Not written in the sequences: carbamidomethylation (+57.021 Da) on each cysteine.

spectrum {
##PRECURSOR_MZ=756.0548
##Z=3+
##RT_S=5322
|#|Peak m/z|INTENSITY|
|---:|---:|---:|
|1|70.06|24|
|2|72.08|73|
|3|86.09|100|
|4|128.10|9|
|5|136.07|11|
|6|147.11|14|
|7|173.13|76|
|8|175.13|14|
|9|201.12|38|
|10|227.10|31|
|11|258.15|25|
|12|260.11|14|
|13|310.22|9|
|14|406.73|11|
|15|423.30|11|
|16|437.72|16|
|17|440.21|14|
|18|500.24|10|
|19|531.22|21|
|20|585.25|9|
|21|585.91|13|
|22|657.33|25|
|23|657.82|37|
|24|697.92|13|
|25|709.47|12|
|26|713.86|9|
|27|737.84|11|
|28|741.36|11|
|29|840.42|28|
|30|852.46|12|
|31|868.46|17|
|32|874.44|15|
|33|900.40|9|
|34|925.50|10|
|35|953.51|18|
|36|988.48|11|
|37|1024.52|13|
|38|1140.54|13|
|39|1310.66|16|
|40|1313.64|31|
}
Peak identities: y1 (147.11); y8 (874.44); y8 2+ (437.72); y9 (988.48); y12 (1313.64); y12 2+ (657.33); y13 2+ (713.86); y16 2+ (868.46); b2 (260.11); b5 (531.22); b7 (741.36); b8 (840.42); b9 (953.51); internal-PE (227.10); internal-PEVN (440.21); imm(P) (70.06); imm(V) (72.08); imm(L/I) (86.09); y12 2+ 13C (657.82)
Plausible peptides: {"MQDGVPLVIPEVNPEAMEGIK": 0.90}
Modified residues: none; Monoisotopic mass: 2265.1385 Da; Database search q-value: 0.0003; Order taken from the database: M1-Q2, D3-V5, P6-L7, P10-V12, P14-I20

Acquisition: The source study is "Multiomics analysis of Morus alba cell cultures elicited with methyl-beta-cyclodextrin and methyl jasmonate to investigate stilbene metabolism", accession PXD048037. organism=Morus alba. The sample: material: suspension culture cells; extract: total protein, phenol extraction, tryptic digest; treatment: control (unelicited); time: 72 h. The proteins underwent trypsin digestion. The peptide ions were fragmented by CID; the mass spectrometer was 6550 iFunnel Q-TOF LC/MS.